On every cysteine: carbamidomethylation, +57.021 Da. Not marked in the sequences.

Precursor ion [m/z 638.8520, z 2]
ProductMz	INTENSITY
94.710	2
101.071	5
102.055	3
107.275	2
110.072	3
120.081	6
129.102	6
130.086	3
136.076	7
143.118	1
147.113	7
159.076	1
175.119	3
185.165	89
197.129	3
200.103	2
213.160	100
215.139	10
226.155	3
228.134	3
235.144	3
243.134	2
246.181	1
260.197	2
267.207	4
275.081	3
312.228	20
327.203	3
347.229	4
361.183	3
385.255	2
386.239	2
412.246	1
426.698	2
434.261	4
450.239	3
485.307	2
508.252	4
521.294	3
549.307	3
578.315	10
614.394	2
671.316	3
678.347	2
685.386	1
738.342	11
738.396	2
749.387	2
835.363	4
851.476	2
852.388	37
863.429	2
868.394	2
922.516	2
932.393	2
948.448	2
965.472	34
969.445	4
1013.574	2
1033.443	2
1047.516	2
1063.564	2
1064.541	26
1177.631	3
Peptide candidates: {"VLVINCGSSSLK": "secure, 99%"}
PTMs: only the fixed ones
Elemental formula: C54H97N15O18S
Calculated mass: 1275.6857 Da
Precursor mass error: +3.0 ppm
Explained intensity: 77%
Bond coverage: 11 of 11
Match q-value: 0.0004
Taxon: Tepidanaerobacter acetatoxydans
Neutral mass: 1275.689 Da
Interpreted peaks: 129.102 -> y1-H2O, 130.086 -> y1-NH3, 147.113 -> y1, 185.165 -> a2, 213.160 -> b2, 228.134 -> int(IN), 260.197 -> y2, 275.081 -> int(NC), 312.228 -> b3, 327.203 -> int(VIN), 347.229 -> y3, 426.698 -> y8++, 434.261 -> y4, 521.294 -> y5, 578.315 -> y6, 738.342 -> y7, 738.396 -> b7-H2O, 835.363 -> y8-NH3, 852.388 -> y8, 948.448 -> y9-NH3, 965.472 -> y9, 1047.516 -> y10-NH3, 1064.541 -> y10, 1177.631 -> y11
Probable second peptide in the scan: KPHIDFLAQNAEVGM[+15.9949]VK (3+, m/z 638.34): 226.155 -> b2, 246.181 -> y2, 450.239 -> y4, 549.307 -> y5, 678.347 -> y6, 749.387 -> y7, 851.476 -> b7, 863.429 -> y8, 922.516 -> b8

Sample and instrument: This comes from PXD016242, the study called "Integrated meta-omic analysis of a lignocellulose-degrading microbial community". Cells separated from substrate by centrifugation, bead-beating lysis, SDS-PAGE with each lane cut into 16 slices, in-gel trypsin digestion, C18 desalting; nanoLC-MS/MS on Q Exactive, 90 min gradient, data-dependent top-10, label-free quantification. Sample conditions: organism: SEM1b microbial consortium (Ruminiclostridium thermocellum, Coprothermobacter proteolyticus, Methanothermobacter thermautotrophicus and others); material: cells from culture; medium: spruce cellulose medium; time: 38 h. Digestion of the proteins employed trypsin. Instrument: Q Exactive; fragmentation: HCD.